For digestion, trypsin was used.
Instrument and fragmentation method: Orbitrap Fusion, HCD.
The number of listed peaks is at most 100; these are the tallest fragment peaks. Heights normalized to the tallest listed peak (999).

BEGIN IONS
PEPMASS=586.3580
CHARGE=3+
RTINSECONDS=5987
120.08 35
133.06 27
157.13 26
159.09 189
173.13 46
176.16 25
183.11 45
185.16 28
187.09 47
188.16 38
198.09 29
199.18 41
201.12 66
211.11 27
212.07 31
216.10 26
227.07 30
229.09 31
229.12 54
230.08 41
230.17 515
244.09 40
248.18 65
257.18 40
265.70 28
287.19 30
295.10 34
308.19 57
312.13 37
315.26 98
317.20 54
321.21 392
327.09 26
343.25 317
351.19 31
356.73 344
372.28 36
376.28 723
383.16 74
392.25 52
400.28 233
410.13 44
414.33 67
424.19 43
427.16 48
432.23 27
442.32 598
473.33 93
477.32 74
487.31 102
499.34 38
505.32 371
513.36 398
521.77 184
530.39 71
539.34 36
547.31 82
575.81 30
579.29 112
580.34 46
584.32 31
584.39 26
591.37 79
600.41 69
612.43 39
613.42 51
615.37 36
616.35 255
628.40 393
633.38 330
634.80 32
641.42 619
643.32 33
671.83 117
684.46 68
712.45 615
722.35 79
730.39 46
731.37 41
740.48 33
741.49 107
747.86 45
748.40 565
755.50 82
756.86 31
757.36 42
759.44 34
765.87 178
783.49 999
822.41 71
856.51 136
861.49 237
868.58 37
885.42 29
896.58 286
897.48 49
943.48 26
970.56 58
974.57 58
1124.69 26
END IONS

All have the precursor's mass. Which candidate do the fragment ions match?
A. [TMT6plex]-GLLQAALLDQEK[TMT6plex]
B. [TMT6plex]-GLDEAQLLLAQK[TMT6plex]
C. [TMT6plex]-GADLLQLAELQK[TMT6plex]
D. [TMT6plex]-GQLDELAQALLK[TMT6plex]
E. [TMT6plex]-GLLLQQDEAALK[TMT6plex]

A
The b and y ions that match come to 14 for A, 3 for B, 2 for C, 3 for D and 4 for E.

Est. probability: 99%
Peaks accounted for:
201.12: int LD-CO
216.10: int DQ-CO
229.12: int LD
230.17: tag ion
244.09: int DQ
287.19: b1
308.19: y3-H2O(2+)
372.28: a2
376.28: y1
400.28: b2
487.31: y2-H2O
505.32: y2
513.36: b3
613.42: a4
615.37: y3-H2O
616.35: y3-NH3
633.38: y3
641.42: b4
684.46: a5
712.45: b5
730.39: y4-H2O
731.37: y4-NH3
748.40: y4
755.50: a6
783.49: b6
861.49: y5
868.58: a7
896.58: b7
974.57: y6
1124.69: b9